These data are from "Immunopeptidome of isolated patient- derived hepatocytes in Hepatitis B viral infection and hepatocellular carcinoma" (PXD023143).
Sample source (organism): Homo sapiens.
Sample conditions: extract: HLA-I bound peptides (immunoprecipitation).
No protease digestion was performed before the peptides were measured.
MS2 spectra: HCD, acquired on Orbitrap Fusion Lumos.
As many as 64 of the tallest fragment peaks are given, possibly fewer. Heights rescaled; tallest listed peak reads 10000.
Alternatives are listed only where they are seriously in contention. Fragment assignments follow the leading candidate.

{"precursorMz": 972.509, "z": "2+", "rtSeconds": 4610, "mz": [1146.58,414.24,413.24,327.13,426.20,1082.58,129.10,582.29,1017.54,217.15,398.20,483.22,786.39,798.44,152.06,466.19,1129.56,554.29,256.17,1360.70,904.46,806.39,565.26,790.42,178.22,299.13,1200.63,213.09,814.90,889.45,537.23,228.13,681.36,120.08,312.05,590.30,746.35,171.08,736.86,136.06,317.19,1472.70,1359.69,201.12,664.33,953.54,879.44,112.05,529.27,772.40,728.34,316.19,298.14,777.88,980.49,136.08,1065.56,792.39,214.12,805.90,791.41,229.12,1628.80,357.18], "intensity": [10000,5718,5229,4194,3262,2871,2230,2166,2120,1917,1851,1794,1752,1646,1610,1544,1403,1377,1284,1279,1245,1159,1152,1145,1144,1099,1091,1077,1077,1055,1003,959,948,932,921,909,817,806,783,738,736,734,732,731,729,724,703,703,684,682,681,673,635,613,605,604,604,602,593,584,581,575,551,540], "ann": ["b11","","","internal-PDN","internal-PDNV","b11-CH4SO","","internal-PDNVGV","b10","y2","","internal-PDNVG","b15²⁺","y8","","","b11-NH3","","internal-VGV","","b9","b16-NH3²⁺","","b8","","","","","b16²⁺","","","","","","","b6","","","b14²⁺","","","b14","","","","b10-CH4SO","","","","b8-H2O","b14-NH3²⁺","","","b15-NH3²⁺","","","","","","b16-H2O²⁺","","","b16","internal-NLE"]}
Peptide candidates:
1) SGLKGM[+15.9949]SLNLEPDNVGVVV - 99%
Modified residues: oxidation on M6
Molecular formula: C83H142N22O29S
Protein match: ATP synthase F(1) complex subunit alpha, mitochondrial (ATP5F1A, P25705)
Residues: 100-118
Species: Homo sapiens
Precursor neutral mass: 1943.003 Da
Residues whose order the peaks leave open: S1-M6, S7-L8, P12-N14